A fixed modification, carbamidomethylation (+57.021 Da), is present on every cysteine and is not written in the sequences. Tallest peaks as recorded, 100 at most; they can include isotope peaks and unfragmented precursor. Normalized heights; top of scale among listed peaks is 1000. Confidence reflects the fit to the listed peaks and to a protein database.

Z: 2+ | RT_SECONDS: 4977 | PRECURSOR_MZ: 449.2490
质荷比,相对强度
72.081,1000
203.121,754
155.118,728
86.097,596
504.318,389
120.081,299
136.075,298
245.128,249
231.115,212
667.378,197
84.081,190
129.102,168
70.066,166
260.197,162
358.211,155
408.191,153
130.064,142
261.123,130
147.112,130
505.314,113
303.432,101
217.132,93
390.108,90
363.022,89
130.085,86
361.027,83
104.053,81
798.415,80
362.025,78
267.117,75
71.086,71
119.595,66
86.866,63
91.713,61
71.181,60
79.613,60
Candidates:
  VMYPFIK, confident, 99%
PTMs: none; Calculated mass: 896.4830 Da; Precursor error: +0.5 ppm; Bonds covered: 5 of 6; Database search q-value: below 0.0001; From protein: YugS (BATR1942_13485, A0ABN3ZC52); Precursor neutral mass: 896.483 Da
Peak labels:
- 70.066: imm(P)
- 72.081: imm(V)
- 84.081: imm(K-NH3)
- 86.097: imm(L/I)
- 104.053: imm(M)
- 120.081: imm(F)
- 129.102: y1-H2O
- 130.085: y1-NH3
- 136.075: imm(Y)
- 147.112: y1
- 203.121: a2
- 217.132: int(PF-CO)
- 231.115: b2
- 245.128: int(PF)
- 260.197: y2
- 261.123: int(YP)
- 358.211: int(PFI)
- 408.191: int(YPF)
- 504.318: y4
- 667.378: y5
- 798.415: y6

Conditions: Sample: Bacillus atrophaeus ATCC 9372. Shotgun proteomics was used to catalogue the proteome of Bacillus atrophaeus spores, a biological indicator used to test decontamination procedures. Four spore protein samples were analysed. Recorded for this sample: strain: ATCC 9372; material: spores; extract: SDS-PAGE single band, trypsin digest. Protease for the digest: trypsin. Analysis was carried out on Q Exactive HF.